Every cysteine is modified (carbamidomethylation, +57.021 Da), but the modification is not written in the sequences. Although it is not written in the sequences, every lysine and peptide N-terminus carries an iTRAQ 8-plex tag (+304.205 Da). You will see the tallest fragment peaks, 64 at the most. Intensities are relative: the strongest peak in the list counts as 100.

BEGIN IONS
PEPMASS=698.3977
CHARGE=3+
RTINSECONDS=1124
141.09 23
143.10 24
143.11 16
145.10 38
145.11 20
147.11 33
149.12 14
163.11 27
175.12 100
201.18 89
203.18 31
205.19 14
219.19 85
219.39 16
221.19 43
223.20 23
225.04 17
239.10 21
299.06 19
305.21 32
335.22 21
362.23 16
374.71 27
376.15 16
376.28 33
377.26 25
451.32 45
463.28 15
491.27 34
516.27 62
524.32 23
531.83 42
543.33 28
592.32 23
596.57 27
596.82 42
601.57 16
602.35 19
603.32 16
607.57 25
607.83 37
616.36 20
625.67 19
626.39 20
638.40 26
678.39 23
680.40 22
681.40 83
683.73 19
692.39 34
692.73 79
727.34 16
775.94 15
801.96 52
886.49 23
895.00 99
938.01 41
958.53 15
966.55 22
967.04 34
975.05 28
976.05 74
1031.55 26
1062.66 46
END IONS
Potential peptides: {"GETRPADSKPGTIR": 0.98}
Chemical formula: C75[13C]14H153N27[15N]2O28; Precursor error: -6.6 ppm; Share of listed intensity explained: 36%; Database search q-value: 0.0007; Residues the ladder does not order: P5-D7, S8-K9, P10-I13
Ions assigned:
| m/z | ion |
|---|---|
| 175.12 | y1+ |
| 543.33 | y5+ |
| 1062.66 | y7+ |
| 531.83 | y7++ |
| 801.96 | y12++ |
| 362.23 | b1+ |
| 491.27 | b2+ |
| 592.32 | b3+ |
| 374.71 | b4++ |
| 1031.55 | b7+ |
| 516.27 | b7++ |
| 775.94 | b9++ |
| 616.36 | y9-NH3++ |
| 895.00 | b12-NH3++ |
| 463.28 | a2+ |
| 692.39 | precursor-H2O+++ |
| 692.73 | precursor-NH3+++ |
| 305.21 | whole tag |

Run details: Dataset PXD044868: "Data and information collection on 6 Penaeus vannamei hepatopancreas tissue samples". The sample comes from Penaeus vannamei. Recorded for this sample: material: hepatopancreas; treatment: white spot syndrome virus infection; time: 12 h post infection. Proteins were proteolysed with trypsin. Measured on Q Exactive HF.